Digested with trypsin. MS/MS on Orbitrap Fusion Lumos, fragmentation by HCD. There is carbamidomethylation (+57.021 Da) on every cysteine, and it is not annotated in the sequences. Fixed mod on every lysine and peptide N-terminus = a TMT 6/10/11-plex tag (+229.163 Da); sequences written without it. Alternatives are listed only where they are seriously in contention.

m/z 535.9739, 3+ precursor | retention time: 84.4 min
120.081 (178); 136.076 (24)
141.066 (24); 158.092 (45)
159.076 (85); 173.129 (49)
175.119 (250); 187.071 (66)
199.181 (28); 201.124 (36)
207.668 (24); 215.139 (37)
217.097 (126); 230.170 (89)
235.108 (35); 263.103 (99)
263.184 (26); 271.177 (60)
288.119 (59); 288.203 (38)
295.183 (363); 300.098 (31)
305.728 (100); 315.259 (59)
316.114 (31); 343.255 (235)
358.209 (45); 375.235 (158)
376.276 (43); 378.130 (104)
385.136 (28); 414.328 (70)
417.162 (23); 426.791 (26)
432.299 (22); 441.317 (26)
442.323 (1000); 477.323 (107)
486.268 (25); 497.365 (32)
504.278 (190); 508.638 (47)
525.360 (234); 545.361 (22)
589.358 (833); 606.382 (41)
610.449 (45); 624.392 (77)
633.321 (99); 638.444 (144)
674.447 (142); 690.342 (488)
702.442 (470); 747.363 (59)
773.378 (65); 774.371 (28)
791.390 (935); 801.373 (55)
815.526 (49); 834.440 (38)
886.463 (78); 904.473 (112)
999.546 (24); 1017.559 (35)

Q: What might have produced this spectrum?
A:
1) LVM[+15.9949]LLTGEESIR: firm

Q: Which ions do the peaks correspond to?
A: 141.066 (int(TG-H2O)), 158.092 (y1-NH3), 159.076 (int(TG)), 173.129 (int(SI-CO)), 175.119 (y1), 187.071 (int(GE)), 201.124 (int(SI)), 215.139 (int(LT)), 230.170 (cleaved tag), 271.177 (y2-NH3), 288.119 (int(TGE)), 288.203 (y2), 315.259 (a1), 316.114 (int(GEE)), 343.255 (b1), 358.209 (y3-NH3), 375.235 (y3), 414.328 (a2), 417.162 (int(TGEE)), 442.323 (b2), 486.268 (y4-H2O), 504.278 (y4), 525.360 (b3-CH4SO), 589.358 (b3), 633.321 (y5), 638.444 (b4-CH4SO), 674.447 (a4), 690.342 (y6), 702.442 (b4), 773.378 (y7-H2O), 774.371 (y7-H2O iso1), 791.390 (y7), 815.526 (b5), 886.463 (y8-H2O), 904.473 (y8), 999.546 (y9-H2O), 1017.559 (y9)

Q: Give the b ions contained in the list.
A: b1, b2, b3, b4 and b5.

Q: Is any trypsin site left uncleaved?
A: No missed sites.

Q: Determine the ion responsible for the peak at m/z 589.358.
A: The peak at m/z 589.358 is the ion b3, which here means the first 3 residues (LVM), charge 1+.